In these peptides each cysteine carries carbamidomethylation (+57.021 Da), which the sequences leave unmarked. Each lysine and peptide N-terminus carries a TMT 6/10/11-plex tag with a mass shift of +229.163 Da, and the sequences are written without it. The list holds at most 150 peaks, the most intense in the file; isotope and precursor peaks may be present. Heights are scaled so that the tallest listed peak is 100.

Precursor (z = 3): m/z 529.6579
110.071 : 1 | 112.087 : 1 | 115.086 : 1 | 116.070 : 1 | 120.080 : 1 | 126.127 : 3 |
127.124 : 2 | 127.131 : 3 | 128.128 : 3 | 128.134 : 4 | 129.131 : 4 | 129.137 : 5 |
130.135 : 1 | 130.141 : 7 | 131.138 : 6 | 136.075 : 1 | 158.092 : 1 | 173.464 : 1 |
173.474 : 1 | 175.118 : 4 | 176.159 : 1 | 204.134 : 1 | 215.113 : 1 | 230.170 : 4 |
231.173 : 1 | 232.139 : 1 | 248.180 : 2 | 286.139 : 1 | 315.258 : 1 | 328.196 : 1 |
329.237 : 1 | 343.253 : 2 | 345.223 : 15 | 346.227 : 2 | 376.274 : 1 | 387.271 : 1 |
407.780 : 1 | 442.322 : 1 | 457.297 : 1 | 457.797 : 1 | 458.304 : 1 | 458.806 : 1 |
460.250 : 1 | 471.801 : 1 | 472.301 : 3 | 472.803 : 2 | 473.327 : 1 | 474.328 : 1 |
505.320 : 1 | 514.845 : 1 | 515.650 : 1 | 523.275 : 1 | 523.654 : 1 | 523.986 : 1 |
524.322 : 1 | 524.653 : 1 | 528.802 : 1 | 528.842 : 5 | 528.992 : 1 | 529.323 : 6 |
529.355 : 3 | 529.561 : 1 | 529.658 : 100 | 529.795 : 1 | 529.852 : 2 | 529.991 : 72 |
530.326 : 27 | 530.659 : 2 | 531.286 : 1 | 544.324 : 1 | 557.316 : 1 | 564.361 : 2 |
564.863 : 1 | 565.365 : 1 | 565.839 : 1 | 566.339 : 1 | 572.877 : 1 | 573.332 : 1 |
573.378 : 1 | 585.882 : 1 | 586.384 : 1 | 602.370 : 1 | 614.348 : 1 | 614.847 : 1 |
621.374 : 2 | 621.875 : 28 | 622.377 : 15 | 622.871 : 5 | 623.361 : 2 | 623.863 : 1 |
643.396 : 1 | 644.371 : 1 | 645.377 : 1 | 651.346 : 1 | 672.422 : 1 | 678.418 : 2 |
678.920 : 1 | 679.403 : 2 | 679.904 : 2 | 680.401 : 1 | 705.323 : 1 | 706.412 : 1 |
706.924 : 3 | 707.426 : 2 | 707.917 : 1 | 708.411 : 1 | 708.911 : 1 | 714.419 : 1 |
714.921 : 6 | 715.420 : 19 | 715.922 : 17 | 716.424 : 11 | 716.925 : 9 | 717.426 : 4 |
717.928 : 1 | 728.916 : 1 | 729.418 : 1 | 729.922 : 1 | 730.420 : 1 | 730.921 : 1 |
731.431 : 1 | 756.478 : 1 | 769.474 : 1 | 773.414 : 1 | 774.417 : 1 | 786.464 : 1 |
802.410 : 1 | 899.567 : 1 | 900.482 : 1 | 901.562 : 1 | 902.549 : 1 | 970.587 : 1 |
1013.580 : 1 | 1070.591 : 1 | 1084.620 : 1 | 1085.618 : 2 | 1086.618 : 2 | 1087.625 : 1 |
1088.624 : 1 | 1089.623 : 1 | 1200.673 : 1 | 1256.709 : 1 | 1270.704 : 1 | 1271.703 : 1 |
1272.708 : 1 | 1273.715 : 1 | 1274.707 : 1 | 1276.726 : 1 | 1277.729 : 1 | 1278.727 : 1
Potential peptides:
  INKELADLGR - 0.99
Modified residues: only the fixed ones; Molecular formula: C64[13C]8H125N17[15N]2O20; Theoretical neutral mass: 1585.9557 Da; Precursor error: -2.4 ppm; Share of listed intensity explained: 70%; Bonds covered: 9 of 9; Source protein: Ubiquitin-conjugating enzyme E2-16 kDa (CTHT_0016670, G0S2B7); Position in protein: 6-15; Residues whose order the peaks leave open: none
Peak assignments:
imm. R-NH3 112.087
reporter 126.127
reporter 127.124
reporter 127.131
reporter 128.128
reporter 128.134
reporter 129.131
reporter 129.137
reporter 130.135
reporter 130.141
reporter 131.138
y1-NH3 158.092
y1 175.118
y2-NH3 215.113
whole tag 230.170
whole tag iso1 231.173
y2 232.139
internal DLG 286.139
a1 315.258
y3-NH3 328.196
b1 343.253
y3 345.223
y3 iso1 346.227
b3²⁺ 407.780
b2 457.297
y4 460.250
b4²⁺ 472.301
b4²⁺ iso1 472.803
p-H2O³⁺ 523.654
p-NH3³⁺ 523.986
p-NH3³⁺ iso1 524.322
p-NH3³⁺ iso2 524.653
p³⁺ 529.658
p³⁺ iso1 529.991
p³⁺ iso2 530.326
p³⁺ iso3 530.659
y5 531.286
b6²⁺ 564.361
b6²⁺ iso1 564.863
b6²⁺ iso2 565.365
y8²⁺ 565.839
y8²⁺ iso1 566.339
y9-NH3²⁺ 614.348
y9-NH3²⁺ iso1 614.847
b7²⁺ 621.875
b7²⁺ iso1 622.377
y6 644.371
y6 iso1 645.377
b8²⁺ 678.418
b8²⁺ iso1 678.920
b9²⁺ 706.924
b9²⁺ iso1 707.426
y7 773.414
y7 iso1 774.417

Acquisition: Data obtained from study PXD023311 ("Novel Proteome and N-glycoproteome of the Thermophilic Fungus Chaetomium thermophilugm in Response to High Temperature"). The biological source of the sample is Thermochaetoides thermophila. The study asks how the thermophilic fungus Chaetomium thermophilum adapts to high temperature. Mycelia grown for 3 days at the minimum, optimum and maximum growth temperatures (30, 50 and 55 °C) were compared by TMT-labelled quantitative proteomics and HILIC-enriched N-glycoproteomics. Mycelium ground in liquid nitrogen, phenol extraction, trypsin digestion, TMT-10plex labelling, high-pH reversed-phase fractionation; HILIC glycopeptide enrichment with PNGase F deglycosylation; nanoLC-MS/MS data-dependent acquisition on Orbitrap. Peptides were produced with trypsin as the protease. Instrument = Q Exactive Plus; fragmentation = HCD.